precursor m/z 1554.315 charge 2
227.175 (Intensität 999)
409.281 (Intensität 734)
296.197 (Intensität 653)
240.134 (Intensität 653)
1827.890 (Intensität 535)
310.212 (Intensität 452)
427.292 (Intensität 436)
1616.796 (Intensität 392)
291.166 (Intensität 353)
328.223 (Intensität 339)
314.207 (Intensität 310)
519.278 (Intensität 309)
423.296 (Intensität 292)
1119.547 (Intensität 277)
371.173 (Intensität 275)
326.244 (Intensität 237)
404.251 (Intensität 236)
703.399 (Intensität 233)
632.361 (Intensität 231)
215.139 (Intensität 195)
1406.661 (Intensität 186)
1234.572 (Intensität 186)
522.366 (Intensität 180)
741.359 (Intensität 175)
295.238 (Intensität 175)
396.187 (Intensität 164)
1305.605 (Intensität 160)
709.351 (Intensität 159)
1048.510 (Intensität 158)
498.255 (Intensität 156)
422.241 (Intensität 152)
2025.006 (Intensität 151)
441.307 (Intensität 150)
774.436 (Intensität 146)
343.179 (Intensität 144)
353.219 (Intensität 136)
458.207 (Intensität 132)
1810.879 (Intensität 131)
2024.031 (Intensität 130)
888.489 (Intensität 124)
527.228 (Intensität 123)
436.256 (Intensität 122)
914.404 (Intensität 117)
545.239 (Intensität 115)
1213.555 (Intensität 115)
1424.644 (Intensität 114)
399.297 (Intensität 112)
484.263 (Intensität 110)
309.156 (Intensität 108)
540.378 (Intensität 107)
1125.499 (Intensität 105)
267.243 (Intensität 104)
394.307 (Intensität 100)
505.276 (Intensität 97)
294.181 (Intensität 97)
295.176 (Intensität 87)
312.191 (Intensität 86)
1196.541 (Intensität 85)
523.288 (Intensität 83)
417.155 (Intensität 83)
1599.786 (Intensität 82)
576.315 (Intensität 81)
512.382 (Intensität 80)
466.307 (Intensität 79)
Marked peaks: 291.166 [y3 +SGK], 404.251 [y4 +L], 519.278 [y5 +D], 632.361 [y6 +L], 703.399 [y7 +A], 774.436 [y8 +A], 1048.510 [y10 +C[Carbamidomethyl]N], 1119.547 [y11 +A], 1234.572 [y12 +D], 1305.605 [y13 +A], 1406.661 [y14 +T], 1616.796 [y16 +PL], 1827.890 [y18 +PN], 227.175 [b2 +LL], 326.244 [b3 +V], 427.292 [b4 +T], 540.378 [b5 +L], 1810.879 [y18-NH3], 409.281 [b4-H2O], 522.366 [b5-H2O], 399.297 [a4], 512.382 [a5], 215.139 [int(TL)], 240.134 [int(PAA)], 294.181 [int(PVP)], 296.197 [int(LVT-H2O)], 309.156 [int(PNP)], 312.191 [int(TLP)], 314.207 [int(LVT)], 353.219 [int(LPAA)], 371.173 [int(PAAM)], 417.155 [int(AC[Carbamidomethyl]NA)], 422.241 [int(PNPL)], 458.207 [int(PAAMS)], 498.255 [int(PLTAD)], 505.276 [int(PVPNP)], 523.288 [int(PNPLT)], 545.239 [int(PAAMSS)]
Best match: LLVTLPAAMSSPVPNPLTADAC[Carbamidomethyl]NAALDLSGK
Posterior probability: 99%
Modifications: carbamidomethylation on C22
Chemical formula: C135H227N35O44S2
Bond coverage: 17 of 30
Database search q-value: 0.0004
Residues the ladder does not order: P6-V13, P14-N15, P16-L17, C22-N23, S29-K31

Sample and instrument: Sample: Chlamydomonas reinhardtii. The study characterises the ciliary glycocalyx of Chlamydomonas reinhardtii, whose main component is the mucin-like glycoprotein FMG1B, using cryo-EM, cryo-ET and proteomics, and compares wild type with fmg1b and fmg1a-fmg1b mutants. The runs deposited here are in-source CID LC-MS/MS analyses of isolated cilia from the wild-type strain, used to identify N-glycosites of FMG1B. Proteins were cut into peptides with trypsin. Precursors were fragmented using HCD; instrument: Q Exactive HF.